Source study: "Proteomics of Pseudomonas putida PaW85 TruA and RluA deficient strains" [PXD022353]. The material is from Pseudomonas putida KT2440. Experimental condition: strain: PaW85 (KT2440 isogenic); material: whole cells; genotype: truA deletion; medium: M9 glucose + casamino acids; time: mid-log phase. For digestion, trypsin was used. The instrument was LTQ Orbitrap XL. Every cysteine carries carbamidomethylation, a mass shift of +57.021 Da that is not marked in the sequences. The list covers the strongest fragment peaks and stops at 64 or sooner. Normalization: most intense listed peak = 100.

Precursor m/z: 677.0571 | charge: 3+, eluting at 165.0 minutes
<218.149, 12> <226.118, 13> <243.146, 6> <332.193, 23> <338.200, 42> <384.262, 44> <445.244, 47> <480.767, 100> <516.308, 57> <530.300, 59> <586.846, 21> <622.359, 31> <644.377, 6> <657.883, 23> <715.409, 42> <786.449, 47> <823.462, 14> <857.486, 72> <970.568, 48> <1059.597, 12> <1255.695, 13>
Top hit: GVKVPGHVDAVLAAAQALNKA
Certainty: 0.99
Elemental formula: C90H153N27O26; Error: +0.7 ppm; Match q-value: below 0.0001; Species: Pseudomonas putida; Residues whose order the peaks leave open: G1-V4, P5-H7, A17-L18, K20-A21
Assigned peaks: y2 218.15, internal NK 243.15, y3 332.19, b7(2+) 338.20, b4 384.26, b9(2+) 445.24, b10(2+) 480.77, y5 516.31, b11(2+) 530.30, b12(2+) 586.85, b13(2+) 622.36, y6 644.38, b14(2+) 657.88, y7 715.41, y8 786.45, y17(2+) 823.46, y9 857.49, y10 970.57, b11 1059.60, y13 1255.70